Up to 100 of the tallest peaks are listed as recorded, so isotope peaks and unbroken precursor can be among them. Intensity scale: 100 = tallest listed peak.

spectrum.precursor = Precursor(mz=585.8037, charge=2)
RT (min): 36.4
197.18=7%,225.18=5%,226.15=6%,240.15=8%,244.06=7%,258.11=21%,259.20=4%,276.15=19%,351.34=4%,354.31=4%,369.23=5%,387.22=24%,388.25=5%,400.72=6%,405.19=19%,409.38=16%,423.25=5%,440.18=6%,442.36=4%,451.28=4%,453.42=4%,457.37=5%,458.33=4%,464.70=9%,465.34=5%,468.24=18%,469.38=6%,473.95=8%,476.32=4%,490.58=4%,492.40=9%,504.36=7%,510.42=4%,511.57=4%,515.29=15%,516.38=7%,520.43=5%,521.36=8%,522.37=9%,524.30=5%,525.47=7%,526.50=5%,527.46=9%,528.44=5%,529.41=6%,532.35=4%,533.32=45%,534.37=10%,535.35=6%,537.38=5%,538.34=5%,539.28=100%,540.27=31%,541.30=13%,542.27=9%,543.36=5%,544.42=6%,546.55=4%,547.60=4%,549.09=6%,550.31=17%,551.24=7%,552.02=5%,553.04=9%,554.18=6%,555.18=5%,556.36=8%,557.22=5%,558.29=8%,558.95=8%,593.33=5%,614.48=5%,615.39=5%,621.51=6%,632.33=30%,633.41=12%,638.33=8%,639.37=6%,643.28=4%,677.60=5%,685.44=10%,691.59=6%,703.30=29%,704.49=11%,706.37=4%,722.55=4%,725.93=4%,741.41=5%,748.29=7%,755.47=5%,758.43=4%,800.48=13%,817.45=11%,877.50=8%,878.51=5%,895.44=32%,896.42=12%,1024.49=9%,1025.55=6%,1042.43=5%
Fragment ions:
| m/z | ion |
|---|---|
| 197.18 | a2 |
| 225.18 | b2 |
| 258.11 | y2-H2O |
| 276.15 | y2 |
| 354.31 | b3 |
| 387.22 | y3-H2O |
| 405.19 | y3 |
| 409.38 | y7 2+ |
| 440.18 | a4 |
| 464.70 | y8-H2O 2+ |
| 468.24 | b4 |
| 469.38 | b4 13C |
| 515.29 | y4-H2O |
| 516.38 | y4-H2O 13C |
| 533.32 | y4 |
| 534.37 | y4 13C |
| 539.28 | b5 |
| 540.27 | b5 13C |
| 632.33 | y5 |
| 633.41 | y5 13C |
| 638.33 | b6 |
| 685.44 | y6-H2O |
| 703.30 | y6 |
| 704.49 | y6 13C |
| 800.48 | y7-NH3 |
| 817.45 | y7 |
| 877.50 | b8-H2O |
| 895.44 | b8 |
| 896.42 | b8 13C |
| 1024.49 | b9 |
| 1025.55 | b9 13C |
Call: (-17.03)-QLENAVKEEK (near certain, 99%)
Modifications: cyclisation to pyroglutamate on the N-terminus
Molecular formula: C50H83N13O19
Monoisotopic mass: 1169.5928 Da
Share of listed intensity explained: 58%
Bonds covered: 8 of 9
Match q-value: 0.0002
Protein match: High mobility group protein (TCDM_04259, V5B1M8)
Location: 70-79
Protein's organism: Trypanosoma cruzi
Precursor neutral mass: 1169.593 Da
Order taken from the database: Q1-L2

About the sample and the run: The sample was taken from Trypanosoma cruzi Dm28c. Sample details: strain: Dm28c; genotype: wild type. Proteolytic enzyme: trypsin. Spectrometer: LTQ Orbitrap XL ETD. Fragment tolerance: 0.5 m/z.